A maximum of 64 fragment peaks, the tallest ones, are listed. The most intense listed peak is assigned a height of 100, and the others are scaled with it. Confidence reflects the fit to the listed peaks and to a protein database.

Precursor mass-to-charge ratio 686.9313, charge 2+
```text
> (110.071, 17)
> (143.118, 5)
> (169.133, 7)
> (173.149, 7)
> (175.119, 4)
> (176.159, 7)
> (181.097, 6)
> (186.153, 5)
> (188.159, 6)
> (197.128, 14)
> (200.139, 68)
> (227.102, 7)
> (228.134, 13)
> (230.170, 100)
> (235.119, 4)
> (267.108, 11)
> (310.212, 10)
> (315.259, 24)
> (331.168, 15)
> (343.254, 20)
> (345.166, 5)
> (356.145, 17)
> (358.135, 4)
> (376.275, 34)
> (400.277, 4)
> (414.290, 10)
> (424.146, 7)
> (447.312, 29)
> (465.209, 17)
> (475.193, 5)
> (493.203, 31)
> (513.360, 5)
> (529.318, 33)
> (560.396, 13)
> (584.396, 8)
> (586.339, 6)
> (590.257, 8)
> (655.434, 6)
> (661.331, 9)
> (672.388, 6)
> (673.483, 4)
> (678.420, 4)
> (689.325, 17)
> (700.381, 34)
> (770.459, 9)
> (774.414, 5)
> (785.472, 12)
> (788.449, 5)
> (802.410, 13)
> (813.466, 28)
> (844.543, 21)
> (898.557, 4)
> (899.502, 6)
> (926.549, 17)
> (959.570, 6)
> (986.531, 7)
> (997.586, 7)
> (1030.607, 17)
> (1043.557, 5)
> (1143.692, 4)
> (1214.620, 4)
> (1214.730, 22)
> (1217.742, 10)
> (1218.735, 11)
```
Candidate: [TMT6plex]-IADGNLIAK[TMT6plex] [99%]
Modified residues: a TMT 6/10/11-plex tag on the N-terminus and a TMT 6/10/11-plex tag on K9 | Molecular formula: C56[13C]8H111N13[15N]2O17 | Calculated monoisotopic mass: 1371.8491 Da | Mass error: -0.8 ppm | Explained intensity: 49% | Bonds covered: 8 of 8 | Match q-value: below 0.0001 | Protein: Protein BUD31 homolog (l(1)10Bb, O97454) | Location: 83-91 | Species: Drosophila melanogaster | Neutral mass: 1371.848 Da
Peak identities: 230.17: cleaved tag, 376.28: y1+, 700.38: b5+, 529.32: b3+, 447.31: y2+, 813.47: b6+, 315.26: a1+, 844.54: y6+, 343.25: b1+, 926.55: b7+, 1030.61: y8+, 560.40: y3+, 785.47: a6+, 414.29: b2+, 997.59: b8+, 959.57: y7+, 672.39: a5+, 586.34: b4+, 898.56: a7+, 673.48: y4+, 678.42: precursor-NH3++, 358.14: ADGN internal

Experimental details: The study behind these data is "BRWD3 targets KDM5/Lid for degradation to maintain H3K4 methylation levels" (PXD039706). The material is from Drosophila melanogaster. Recorded for this sample: material: embryos; time: 18-24 h after egg laying; extract: anti-HA immunoprecipitation; mixed conditions: BRWD3-HA IP and Oregon-R control IP, 3 replicates each. Protease: trypsin. Measured on Orbitrap Fusion (HCD).